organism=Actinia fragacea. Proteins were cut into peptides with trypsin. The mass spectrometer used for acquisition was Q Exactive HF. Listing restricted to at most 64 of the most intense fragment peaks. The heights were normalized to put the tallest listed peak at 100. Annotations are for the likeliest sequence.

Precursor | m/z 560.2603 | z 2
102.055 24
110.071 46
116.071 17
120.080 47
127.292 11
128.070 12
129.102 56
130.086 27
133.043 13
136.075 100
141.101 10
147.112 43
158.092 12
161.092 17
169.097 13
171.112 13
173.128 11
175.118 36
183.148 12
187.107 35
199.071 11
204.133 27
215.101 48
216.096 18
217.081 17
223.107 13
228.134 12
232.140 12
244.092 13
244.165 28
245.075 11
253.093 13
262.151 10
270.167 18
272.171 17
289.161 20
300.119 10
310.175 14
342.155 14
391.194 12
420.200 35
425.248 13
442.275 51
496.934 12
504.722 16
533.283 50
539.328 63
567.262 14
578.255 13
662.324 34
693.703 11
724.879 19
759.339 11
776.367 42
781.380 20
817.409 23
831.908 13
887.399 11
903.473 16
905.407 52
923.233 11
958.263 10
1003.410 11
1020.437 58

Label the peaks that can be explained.
175.118 y1+ +R, 289.161 y2+ +N, 420.200 y3+ +M, 533.283 y4+ +L, 662.324 y5+ +E, 776.367 y6+ +N, 905.407 y7+ +E, 1020.437 y8+ +D, 215.101 b2+ +VD, 158.092 y1-NH3+, 759.339 y6-NH3+, 887.399 y7-H2O+, 1003.410 y8-NH3+, 187.107 a2+, 102.055 imm(E)

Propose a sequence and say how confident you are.
VDENELMNR, near certain

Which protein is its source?
Hemicentin-1-like (LOC116305919, A0A6P8IWL0, Actinia tenebrosa), residues 438 to 446.

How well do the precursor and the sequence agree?
Theory gives m/z 560.2586; the error is then +3.1 ppm.